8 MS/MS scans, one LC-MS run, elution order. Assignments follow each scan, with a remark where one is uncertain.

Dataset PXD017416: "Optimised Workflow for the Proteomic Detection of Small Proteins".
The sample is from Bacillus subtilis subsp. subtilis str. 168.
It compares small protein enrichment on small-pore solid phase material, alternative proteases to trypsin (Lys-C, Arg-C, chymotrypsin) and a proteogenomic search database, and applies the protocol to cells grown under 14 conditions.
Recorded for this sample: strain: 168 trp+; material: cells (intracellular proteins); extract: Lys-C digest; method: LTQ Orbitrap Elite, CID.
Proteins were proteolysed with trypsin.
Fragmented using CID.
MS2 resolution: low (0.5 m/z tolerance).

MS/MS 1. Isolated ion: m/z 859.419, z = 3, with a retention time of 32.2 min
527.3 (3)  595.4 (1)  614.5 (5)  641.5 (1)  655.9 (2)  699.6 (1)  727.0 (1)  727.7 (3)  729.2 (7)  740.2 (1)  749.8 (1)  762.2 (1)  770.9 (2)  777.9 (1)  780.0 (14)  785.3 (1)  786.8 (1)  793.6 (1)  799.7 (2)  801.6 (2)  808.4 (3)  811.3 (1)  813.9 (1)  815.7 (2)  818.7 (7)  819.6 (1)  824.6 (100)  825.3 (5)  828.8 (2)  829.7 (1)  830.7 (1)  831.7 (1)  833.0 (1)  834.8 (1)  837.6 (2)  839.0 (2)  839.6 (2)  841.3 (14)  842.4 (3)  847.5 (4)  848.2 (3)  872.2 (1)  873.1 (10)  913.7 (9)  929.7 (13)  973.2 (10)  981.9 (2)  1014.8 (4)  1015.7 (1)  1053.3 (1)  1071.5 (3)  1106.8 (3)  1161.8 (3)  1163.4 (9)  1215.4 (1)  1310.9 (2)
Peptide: (cam)-VGAQNMHFEESGAFTGEISPVALK
Chance of being right: 0.20
Lower-ranked matches: VGAQNMH(cam)FEESGAFTGEISPVALK (confidence 0.05); VGAQNM(cam)HFEESGAFTGEISPVALK (confidence 0.05); other (confidence 0.70)
Peak identities, assuming the first:
527.3 (3)(none)  595.4 (1)(none)  614.5 (5)(y6)  641.5 (1)(none)  655.9 (2)(none)  699.6 (1)(none)  727.0 (1)(none)  727.7 (3)(y7)  729.2 (7)(none)  740.2 (1)(none)  749.8 (1)(none)  762.2 (1)(none)  770.9 (2)(none)  777.9 (1)(none)  780.0 (14)(none)  785.3 (1)(none)  786.8 (1)(none)  793.6 (1)(none)  799.7 (2)(none)  801.6 (2)(none)  808.4 (3)(none)  811.3 (1)(none)  813.9 (1)(none)  815.7 (2)(none)  818.7 (7)(none)  819.6 (1)(none)  824.6 (100)(none)  825.3 (5)(none)  828.8 (2)(none)  829.7 (1)(none)  830.7 (1)(none)  831.7 (1)(none)  833.0 (1)(none)  834.8 (1)(none)  837.6 (2)(none)  839.0 (2)(none)  839.6 (2)(none)  841.3 (14)(none)  842.4 (3)(none)  847.5 (4)(none)  848.2 (3)(none)  872.2 (1)(none)  873.1 (10)(none)  913.7 (9)(y9)  929.7 (13)(none)  973.2 (10)(b18-H2O 2+)  981.9 (2)(b18 2+)  1014.8 (4)(y10)  1015.7 (1)(y10 13C)  1053.3 (1)(none)  1071.5 (3)(b9)  1106.8 (3)(none)  1161.8 (3)(y11)  1163.4 (9)(none)  1215.4 (1)(none)  1310.9 (2)(none)

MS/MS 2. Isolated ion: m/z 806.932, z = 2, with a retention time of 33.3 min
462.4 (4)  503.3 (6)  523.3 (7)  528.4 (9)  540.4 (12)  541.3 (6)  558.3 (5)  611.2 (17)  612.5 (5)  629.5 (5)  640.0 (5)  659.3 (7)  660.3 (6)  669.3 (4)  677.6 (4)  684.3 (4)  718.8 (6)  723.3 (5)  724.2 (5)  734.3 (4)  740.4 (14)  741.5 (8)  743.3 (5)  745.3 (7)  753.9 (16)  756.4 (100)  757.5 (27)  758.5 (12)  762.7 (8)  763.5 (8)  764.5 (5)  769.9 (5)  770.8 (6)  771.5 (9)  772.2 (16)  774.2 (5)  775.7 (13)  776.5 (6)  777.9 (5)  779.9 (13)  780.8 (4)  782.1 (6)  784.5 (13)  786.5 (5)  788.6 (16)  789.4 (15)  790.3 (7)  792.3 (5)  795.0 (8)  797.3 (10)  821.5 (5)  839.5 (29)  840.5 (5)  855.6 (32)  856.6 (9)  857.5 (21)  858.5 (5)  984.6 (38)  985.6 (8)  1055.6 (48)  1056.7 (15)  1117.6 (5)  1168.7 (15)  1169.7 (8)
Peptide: TGTGQLAQ(deam)VPGVEVAGK
Chance of being right: 0.99
Peak identities:
462.4 (4)(none)  503.3 (6)(y5)  523.3 (7)(none)  528.4 (9)(y11 2+)  540.4 (12)(b6-H2O)  541.3 (6)(none)  558.3 (5)(b6)  611.2 (17)(none)  612.5 (5)(none)  629.5 (5)(b7)  640.0 (5)(none)  659.3 (7)(y7)  660.3 (6)(none)  669.3 (4)(none)  677.6 (4)(none)  684.3 (4)(none)  718.8 (6)(none)  723.3 (5)(none)  724.2 (5)(none)  734.3 (4)(none)  740.4 (14)(b8-H2O)  741.5 (8)(none)  743.3 (5)(none)  745.3 (7)(none)  753.9 (16)(none)  756.4 (100)(y8)  757.5 (27)(y8 13C)  758.5 (12)(none)  762.7 (8)(none)  763.5 (8)(none)  764.5 (5)(none)  769.9 (5)(none)  770.8 (6)(none)  771.5 (9)(none)  772.2 (16)(none)  774.2 (5)(none)  775.7 (13)(none)  776.5 (6)(none)  777.9 (5)(none)  779.9 (13)(none)  780.8 (4)(none)  782.1 (6)(none)  784.5 (13)(none)  786.5 (5)(none)  788.6 (16)(none)  789.4 (15)(none)  790.3 (7)(none)  792.3 (5)(none)  795.0 (8)(none)  797.3 (10)(none)  821.5 (5)(none)  839.5 (29)(b9-H2O)  840.5 (5)(none)  855.6 (32)(y9)  856.6 (9)(y9 13C)  857.5 (21)(b9)  858.5 (5)(b9 13C)  984.6 (38)(y10)  985.6 (8)(y10 13C)  1055.6 (48)(y11)  1056.7 (15)(y11 13C)  1117.6 (5)(none)  1168.7 (15)(y12)  1169.7 (8)(y12 13C)

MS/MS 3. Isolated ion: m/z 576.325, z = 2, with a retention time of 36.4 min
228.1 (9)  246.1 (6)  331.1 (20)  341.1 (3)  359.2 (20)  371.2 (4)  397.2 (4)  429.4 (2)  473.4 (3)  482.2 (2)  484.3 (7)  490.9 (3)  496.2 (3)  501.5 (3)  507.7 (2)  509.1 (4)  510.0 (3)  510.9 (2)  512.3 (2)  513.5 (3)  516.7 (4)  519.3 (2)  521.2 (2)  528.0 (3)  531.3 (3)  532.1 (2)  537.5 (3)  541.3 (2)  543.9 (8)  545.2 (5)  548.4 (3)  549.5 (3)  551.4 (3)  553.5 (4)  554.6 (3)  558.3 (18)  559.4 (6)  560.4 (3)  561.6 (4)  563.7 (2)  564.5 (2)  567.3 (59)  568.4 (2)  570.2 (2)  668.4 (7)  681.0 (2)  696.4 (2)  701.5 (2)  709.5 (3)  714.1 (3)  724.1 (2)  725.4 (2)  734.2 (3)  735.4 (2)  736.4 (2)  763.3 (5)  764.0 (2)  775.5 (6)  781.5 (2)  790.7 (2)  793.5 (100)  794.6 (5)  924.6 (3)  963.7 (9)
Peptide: STGLPLVLHGGT
Chance of being right: 0.99
Peak identities:
228.1 (9)(b3-H2O)  246.1 (6)(b3)  331.1 (20)(a4)  341.1 (3)(none)  359.2 (20)(b4)  371.2 (4)(y4)  397.2 (4)(none)  429.4 (2)(none)  473.4 (3)(none)  482.2 (2)(none)  484.3 (7)(y5)  490.9 (3)(none)  496.2 (3)(none)  501.5 (3)(none)  507.7 (2)(none)  509.1 (4)(none)  510.0 (3)(none)  510.9 (2)(none)  512.3 (2)(none)  513.5 (3)(none)  516.7 (4)(none)  519.3 (2)(none)  521.2 (2)(none)  528.0 (3)(none)  531.3 (3)(none)  532.1 (2)(none)  537.5 (3)(none)  541.3 (2)(a6)  543.9 (8)(none)  545.2 (5)(none)  548.4 (3)(none)  549.5 (3)(none)  551.4 (3)(b6-H2O)  553.5 (4)(none)  554.6 (3)(none)  558.3 (18)(none)  559.4 (6)(none)  560.4 (3)(none)  561.6 (4)(none)  563.7 (2)(none)  564.5 (2)(none)  567.3 (59)(parent-H2O 2+)  568.4 (2)(none)  570.2 (2)(none)  668.4 (7)(b7)  681.0 (2)(none)  696.4 (2)(y7)  701.5 (2)(none)  709.5 (3)(none)  714.1 (3)(none)  724.1 (2)(none)  725.4 (2)(none)  734.2 (3)(none)  735.4 (2)(none)  736.4 (2)(none)  763.3 (5)(none)  764.0 (2)(none)  775.5 (6)(y8-H2O)  781.5 (2)(b8)  790.7 (2)(none)  793.5 (100)(y8)  794.6 (5)(y8 13C)  924.6 (3)(none)  963.7 (9)(y10)

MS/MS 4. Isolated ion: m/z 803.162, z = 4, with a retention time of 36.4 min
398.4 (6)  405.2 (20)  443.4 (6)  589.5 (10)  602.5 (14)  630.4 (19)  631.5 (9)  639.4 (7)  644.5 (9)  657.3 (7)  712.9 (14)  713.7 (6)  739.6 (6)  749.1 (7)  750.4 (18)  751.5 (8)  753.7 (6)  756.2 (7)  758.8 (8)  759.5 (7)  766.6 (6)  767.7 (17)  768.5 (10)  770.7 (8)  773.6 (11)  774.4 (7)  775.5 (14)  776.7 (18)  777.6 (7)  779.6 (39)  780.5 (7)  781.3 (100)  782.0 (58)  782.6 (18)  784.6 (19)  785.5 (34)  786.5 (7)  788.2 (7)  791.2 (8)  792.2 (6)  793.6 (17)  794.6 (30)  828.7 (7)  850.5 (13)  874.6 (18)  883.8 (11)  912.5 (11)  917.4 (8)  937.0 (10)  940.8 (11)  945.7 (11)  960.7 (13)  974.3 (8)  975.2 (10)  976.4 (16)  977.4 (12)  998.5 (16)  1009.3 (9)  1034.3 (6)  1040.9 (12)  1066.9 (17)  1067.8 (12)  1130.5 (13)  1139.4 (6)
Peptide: RYALPNSEVM(ox)IHQ(deam)PLGGAQGQATEIEIAAK
Chance of being right: 0.50
Lower-ranked matches: RYALPN(deam)SEVM(ox)IHQPLGGAQGQATEIEIAAK (confidence 0.20); RYALPNSEVM(ox)IHQPLGGAQ(deam)GQATEIEIAAK (confidence 0.10); R(cit)YALPNSEVM(ox)IHQPLGGAQGQATEIEIAAK (confidence 0.10)
Peak identities, assuming the first:
398.4 (6)(none)  405.2 (20)(none)  443.4 (6)(none)  589.5 (10)(b10 2+)  602.5 (14)(none)  630.4 (19)(none)  631.5 (9)(none)  639.4 (7)(none)  644.5 (9)(y6)  657.3 (7)(none)  712.9 (14)(none)  713.7 (6)(none)  739.6 (6)(none)  749.1 (7)(none)  750.4 (18)(none)  751.5 (8)(none)  753.7 (6)(none)  756.2 (7)(none)  758.8 (8)(none)  759.5 (7)(none)  766.6 (6)(none)  767.7 (17)(none)  768.5 (10)(none)  770.7 (8)(none)  773.6 (11)(y7)  774.4 (7)(y7 13C)  775.5 (14)(none)  776.7 (18)(none)  777.6 (7)(none)  779.6 (39)(none)  780.5 (7)(none)  781.3 (100)(none)  782.0 (58)(none)  782.6 (18)(none)  784.6 (19)(none)  785.5 (34)(b7-NH3)  786.5 (7)(b7-NH3 13C)  788.2 (7)(none)  791.2 (8)(none)  792.2 (6)(none)  793.6 (17)(none)  794.6 (30)(none)  828.7 (7)(none)  850.5 (13)(none)  874.6 (18)(y8)  883.8 (11)(none)  912.5 (11)(b16 2+)  917.4 (8)(none)  937.0 (10)(b26 3+)  940.8 (11)(y27 3+ or b17 2+)  945.7 (11)(y9)  960.7 (13)(y19 2+)  974.3 (8)(none)  975.2 (10)(none)  976.4 (16)(b18 2+)  977.4 (12)(none)  998.5 (16)(none)  1009.3 (9)(none)  1034.3 (6)(none)  1040.9 (12)(b19 2+)  1066.9 (17)(none)  1067.8 (12)(none)  1130.5 (13)(y11)  1139.4 (6)(none)

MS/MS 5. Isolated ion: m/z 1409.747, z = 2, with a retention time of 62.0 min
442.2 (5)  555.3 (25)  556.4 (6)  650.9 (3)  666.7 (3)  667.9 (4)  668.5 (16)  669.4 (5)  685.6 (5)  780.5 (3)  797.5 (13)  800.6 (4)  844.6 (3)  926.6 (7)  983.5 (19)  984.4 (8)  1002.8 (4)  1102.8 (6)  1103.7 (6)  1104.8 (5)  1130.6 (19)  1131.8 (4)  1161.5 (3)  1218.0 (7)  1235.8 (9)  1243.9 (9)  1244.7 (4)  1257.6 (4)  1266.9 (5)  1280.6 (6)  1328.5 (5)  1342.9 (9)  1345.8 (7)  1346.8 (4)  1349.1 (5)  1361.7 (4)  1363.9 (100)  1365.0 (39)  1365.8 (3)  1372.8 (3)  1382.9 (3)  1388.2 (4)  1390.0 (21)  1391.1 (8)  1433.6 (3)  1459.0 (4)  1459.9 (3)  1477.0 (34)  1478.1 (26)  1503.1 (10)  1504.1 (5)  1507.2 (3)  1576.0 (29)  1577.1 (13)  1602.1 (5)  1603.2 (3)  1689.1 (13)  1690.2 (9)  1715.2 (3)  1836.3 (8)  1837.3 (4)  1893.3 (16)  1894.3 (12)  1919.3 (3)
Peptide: (+26)-ASEQLLEEGFIVLPYTSDDVVLARK
Chance of being right: 0.90
Peak identities:
442.2 (5)(b4)  555.3 (25)(b5)  556.4 (6)(b5 13C)  650.9 (3)(none)  666.7 (3)(none)  667.9 (4)(none)  668.5 (16)(b6)  669.4 (5)(b6 13C)  685.6 (5)(y6)  780.5 (3)(b7-NH3)  797.5 (13)(b7)  800.6 (4)(y7)  844.6 (3)(none)  926.6 (7)(b8)  983.5 (19)(b9)  984.4 (8)(b9 13C)  1002.8 (4)(y9)  1102.8 (6)(a10)  1103.7 (6)(y10)  1104.8 (5)(y10 13C)  1130.6 (19)(b10)  1131.8 (4)(b10 13C)  1161.5 (3)(none)  1218.0 (7)(none)  1235.8 (9)(none)  1243.9 (9)(b11)  1244.7 (4)(none)  1257.6 (4)(none)  1266.9 (5)(y11)  1280.6 (6)(none)  1328.5 (5)(none)  1342.9 (9)(b12)  1345.8 (7)(y12-H2O)  1346.8 (4)(none)  1349.1 (5)(none)  1361.7 (4)(none)  1363.9 (100)(y12)  1365.0 (39)(y12 13C)  1365.8 (3)(none)  1372.8 (3)(none)  1382.9 (3)(none)  1388.2 (4)(none)  1390.0 (21)(none)  1391.1 (8)(none)  1433.6 (3)(none)  1459.0 (4)(y13-H2O)  1459.9 (3)(none)  1477.0 (34)(y13)  1478.1 (26)(y13 13C)  1503.1 (10)(none)  1504.1 (5)(none)  1507.2 (3)(none)  1576.0 (29)(y14)  1577.1 (13)(y14 13C)  1602.1 (5)(none)  1603.2 (3)(none)  1689.1 (13)(y15)  1690.2 (9)(y15 13C)  1715.2 (3)(none)  1836.3 (8)(y16)  1837.3 (4)(y16 13C)  1893.3 (16)(y17)  1894.3 (12)(y17 13C)  1919.3 (3)(none)

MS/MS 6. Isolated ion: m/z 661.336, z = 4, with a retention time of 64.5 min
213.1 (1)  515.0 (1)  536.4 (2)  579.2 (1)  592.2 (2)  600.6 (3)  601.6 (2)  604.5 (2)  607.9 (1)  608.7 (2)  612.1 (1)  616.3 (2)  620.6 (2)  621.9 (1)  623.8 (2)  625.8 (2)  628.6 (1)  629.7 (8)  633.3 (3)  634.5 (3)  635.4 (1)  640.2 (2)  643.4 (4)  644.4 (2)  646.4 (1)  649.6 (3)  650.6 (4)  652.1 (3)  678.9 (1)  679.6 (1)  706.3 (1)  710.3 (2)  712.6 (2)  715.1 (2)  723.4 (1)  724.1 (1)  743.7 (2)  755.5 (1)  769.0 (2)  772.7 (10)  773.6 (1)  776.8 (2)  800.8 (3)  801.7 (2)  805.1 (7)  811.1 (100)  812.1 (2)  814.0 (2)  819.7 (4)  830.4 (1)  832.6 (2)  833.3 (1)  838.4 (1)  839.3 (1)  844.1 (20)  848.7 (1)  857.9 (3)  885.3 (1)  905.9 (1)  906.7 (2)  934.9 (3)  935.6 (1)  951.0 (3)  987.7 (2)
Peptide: IVDFH(cam)YPGLDEVEQLAAHVTGFK
Chance of being right: 0.30
Lower-ranked matches: IVD(cam)FHYPGLDEVEQLAAHVTGFK (confidence 0.15); (cam)-IVDFHYPGLDEVEQLAAHVTGFK (confidence 0.10); IVDFHYPGLDEVE(cam)QLAAHVTGFK (confidence 0.10); other (confidence 0.35)
Peak identities, assuming the first:
213.1 (1)(none)  515.0 (1)(none)  536.4 (2)(y10 2+)  579.2 (1)(none)  592.2 (2)(none)  600.6 (3)(none)  601.6 (2)(none)  604.5 (2)(none)  607.9 (1)(none)  608.7 (2)(none)  612.1 (1)(none)  616.3 (2)(none)  620.6 (2)(none)  621.9 (1)(none)  623.8 (2)(none)  625.8 (2)(none)  628.6 (1)(none)  629.7 (8)(none)  633.3 (3)(none)  634.5 (3)(none)  635.4 (1)(none)  640.2 (2)(none)  643.4 (4)(none)  644.4 (2)(none)  646.4 (1)(none)  649.6 (3)(none)  650.6 (4)(y12 2+)  652.1 (3)(none)  678.9 (1)(none)  679.6 (1)(none)  706.3 (1)(none)  710.3 (2)(none)  712.6 (2)(none)  715.1 (2)(none)  723.4 (1)(none)  724.1 (1)(none)  743.7 (2)(none)  755.5 (1)(none)  769.0 (2)(none)  772.7 (10)(y14 2+ or y20 3+)  773.6 (1)(none)  776.8 (2)(none)  800.8 (3)(none)  801.7 (2)(none)  805.1 (7)(none)  811.1 (100)(y21 3+)  812.1 (2)(none)  814.0 (2)(none)  819.7 (4)(none)  830.4 (1)(none)  832.6 (2)(none)  833.3 (1)(none)  838.4 (1)(none)  839.3 (1)(none)  844.1 (20)(y22 3+)  848.7 (1)(none)  857.9 (3)(none)  885.3 (1)(none)  905.9 (1)(none)  906.7 (2)(none)  934.9 (3)(none)  935.6 (1)(none)  951.0 (3)(none)  987.7 (2)(none)

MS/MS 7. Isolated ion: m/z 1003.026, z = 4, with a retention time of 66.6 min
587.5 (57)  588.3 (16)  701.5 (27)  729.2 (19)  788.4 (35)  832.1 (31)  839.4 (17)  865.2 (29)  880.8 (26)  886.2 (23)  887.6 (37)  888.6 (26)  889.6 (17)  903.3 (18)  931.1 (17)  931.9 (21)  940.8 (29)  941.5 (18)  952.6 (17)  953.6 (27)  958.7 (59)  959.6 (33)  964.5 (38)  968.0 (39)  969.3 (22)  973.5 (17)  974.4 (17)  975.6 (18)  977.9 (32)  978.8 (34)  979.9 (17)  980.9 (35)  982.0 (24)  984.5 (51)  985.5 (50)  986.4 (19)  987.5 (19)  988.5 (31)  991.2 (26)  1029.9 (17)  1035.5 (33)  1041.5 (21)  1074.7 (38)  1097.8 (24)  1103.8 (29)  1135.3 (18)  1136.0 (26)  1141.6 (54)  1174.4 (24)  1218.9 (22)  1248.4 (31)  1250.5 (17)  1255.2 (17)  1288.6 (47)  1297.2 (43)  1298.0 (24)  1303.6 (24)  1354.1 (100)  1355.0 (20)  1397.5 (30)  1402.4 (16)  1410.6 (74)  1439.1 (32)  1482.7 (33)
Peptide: VEIGGGIRSENDVYEYLSAGVERVILGSSAVSNPPFVK as its M+1 isotope
Chance of being right: 0.80
Lower-ranked matches: VEIGGGIRSEN(deam)DVYEYLSAGVERVILGSSAVSNPPFVK (confidence 0.10)
Peak identities, assuming the first:
587.5 (57)(y5)  588.3 (16)(y5 13C)  701.5 (27)(y6)  729.2 (19)(none)  788.4 (35)(y7)  832.1 (31)(none)  839.4 (17)(none)  865.2 (29)(none)  880.8 (26)(none)  886.2 (23)(none)  887.6 (37)(y8)  888.6 (26)(y8 13C)  889.6 (17)(none)  903.3 (18)(none)  931.1 (17)(none)  931.9 (21)(none)  940.8 (29)(b26 3+ or y9-H2O)  941.5 (18)(none)  952.6 (17)(none)  953.6 (27)(none)  958.7 (59)(y9)  959.6 (33)(y9 13C)  964.5 (38)(none)  968.0 (39)(none)  969.3 (22)(none)  973.5 (17)(none)  974.4 (17)(none)  975.6 (18)(none)  977.9 (32)(none)  978.8 (34)(y19 2+)  979.9 (17)(none)  980.9 (35)(none)  982.0 (24)(none)  984.5 (51)(none)  985.5 (50)(none)  986.4 (19)(none)  987.5 (19)(none)  988.5 (31)(none)  991.2 (26)(none)  1029.9 (17)(none)  1035.5 (33)(none)  1041.5 (21)(b30 3+ or y29-H2O 3+)  1074.7 (38)(none)  1097.8 (24)(none)  1103.8 (29)(none)  1135.3 (18)(none)  1136.0 (26)(none)  1141.6 (54)(b33 3+)  1174.4 (24)(none)  1218.9 (22)(none)  1248.4 (31)(none)  1250.5 (17)(none)  1255.2 (17)(none)  1288.6 (47)(none)  1297.2 (43)(b24 2+)  1298.0 (24)(none)  1303.6 (24)(none)  1354.1 (100)(b25 2+)  1355.0 (20)(none)  1397.5 (30)(none)  1402.4 (16)(none)  1410.6 (74)(b26 2+)  1439.1 (32)(b27 2+)  1482.7 (33)(b28 2+)

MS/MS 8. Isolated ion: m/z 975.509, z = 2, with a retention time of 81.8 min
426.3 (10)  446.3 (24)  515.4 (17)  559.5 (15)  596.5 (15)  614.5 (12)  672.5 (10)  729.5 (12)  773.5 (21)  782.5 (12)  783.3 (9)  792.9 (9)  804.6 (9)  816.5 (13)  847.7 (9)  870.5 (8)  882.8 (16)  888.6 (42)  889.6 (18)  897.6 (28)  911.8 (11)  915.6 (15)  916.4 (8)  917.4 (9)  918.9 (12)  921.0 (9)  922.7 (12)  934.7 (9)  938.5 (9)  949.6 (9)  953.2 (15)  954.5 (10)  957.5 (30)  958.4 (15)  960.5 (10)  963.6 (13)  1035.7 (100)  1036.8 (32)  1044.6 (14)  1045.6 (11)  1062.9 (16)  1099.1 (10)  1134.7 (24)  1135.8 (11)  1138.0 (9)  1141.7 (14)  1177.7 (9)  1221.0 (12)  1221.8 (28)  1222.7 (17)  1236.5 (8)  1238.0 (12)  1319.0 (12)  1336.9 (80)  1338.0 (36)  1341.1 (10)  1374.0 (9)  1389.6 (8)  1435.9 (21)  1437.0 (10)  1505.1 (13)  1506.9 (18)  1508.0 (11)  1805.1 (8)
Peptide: DATK(fo)AVDSVFDTILDALK
Chance of being right: 0.85
Lower-ranked matches: other (confidence 0.15)
Peak identities:
426.3 (10)(b4-H2O)  446.3 (24)(y4)  515.4 (17)(b5)  559.5 (15)(y5)  596.5 (15)(b6-H2O)  614.5 (12)(b6)  672.5 (10)(y6)  729.5 (12)(b7)  773.5 (21)(y7)  782.5 (12)(none)  783.3 (9)(none)  792.9 (9)(none)  804.6 (9)(none)  816.5 (13)(b8)  847.7 (9)(none)  870.5 (8)(none)  882.8 (16)(y16 2+)  888.6 (42)(y8)  889.6 (18)(y8 13C)  897.6 (28)(b9-H2O)  911.8 (11)(none)  915.6 (15)(b9)  916.4 (8)(b9 13C)  917.4 (9)(none)  918.9 (12)(none)  921.0 (9)(none)  922.7 (12)(none)  934.7 (9)(none)  938.5 (9)(none)  949.6 (9)(none)  953.2 (15)(none)  954.5 (10)(none)  957.5 (30)(none)  958.4 (15)(none)  960.5 (10)(none)  963.6 (13)(none)  1035.7 (100)(y9)  1036.8 (32)(y9 13C)  1044.6 (14)(b10-H2O)  1045.6 (11)(none)  1062.9 (16)(none)  1099.1 (10)(none)  1134.7 (24)(y10)  1135.8 (11)(y10 13C)  1138.0 (9)(none)  1141.7 (14)(none)  1177.7 (9)(b11)  1221.0 (12)(none)  1221.8 (28)(y11)  1222.7 (17)(y11 13C)  1236.5 (8)(none)  1238.0 (12)(none)  1319.0 (12)(none)  1336.9 (80)(y12)  1338.0 (36)(y12 13C)  1341.1 (10)(none)  1374.0 (9)(none)  1389.6 (8)(none)  1435.9 (21)(y13)  1437.0 (10)(y13 13C)  1505.1 (13)(none)  1506.9 (18)(y14)  1508.0 (11)(y14 13C)  1805.1 (8)(none)